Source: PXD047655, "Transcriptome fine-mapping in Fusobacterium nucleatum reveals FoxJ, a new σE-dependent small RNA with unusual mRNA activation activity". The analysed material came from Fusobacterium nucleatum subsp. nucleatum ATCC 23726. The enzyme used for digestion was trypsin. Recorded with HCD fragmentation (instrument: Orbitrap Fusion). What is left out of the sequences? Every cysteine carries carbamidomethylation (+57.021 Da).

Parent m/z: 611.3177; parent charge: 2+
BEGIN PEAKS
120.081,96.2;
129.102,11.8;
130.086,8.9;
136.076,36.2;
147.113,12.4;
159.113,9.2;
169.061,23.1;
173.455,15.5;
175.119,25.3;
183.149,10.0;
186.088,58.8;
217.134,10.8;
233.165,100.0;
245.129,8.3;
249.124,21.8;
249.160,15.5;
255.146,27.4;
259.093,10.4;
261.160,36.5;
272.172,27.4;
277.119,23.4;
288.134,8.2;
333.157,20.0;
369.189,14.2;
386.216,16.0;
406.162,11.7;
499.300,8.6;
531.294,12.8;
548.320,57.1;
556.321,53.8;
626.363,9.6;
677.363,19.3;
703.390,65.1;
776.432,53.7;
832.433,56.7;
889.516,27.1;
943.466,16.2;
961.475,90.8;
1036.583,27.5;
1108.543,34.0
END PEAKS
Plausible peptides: {"IFEEFGLNPR": "firm, 99%"}
PTMs: none
Molecular formula: C57H84N14O16
Monoisotopic mass: 1220.6190 Da
Error: +1.5 ppm
Explained intensity: 62%
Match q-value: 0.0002
Protein match: Fructose-1,6-bisphosphatase class 3 (fbp, Q8RFB5)
Location: 513-522
Peaks accounted for: imm F 120.081 | y1 175.119 | a2 233.165 | int FE-CO 249.124 | y2-NH3 255.146 | int EE 259.093 | b2 261.160 | y2 272.172 | int FE 277.119 | y3-NH3 369.189 | y3 386.216 | int FEE 406.162 | y4 499.300 | y5 556.321 | y6 703.390 | y7 832.433 | y8-H2O 943.466 | y8 961.475 | y9 1108.543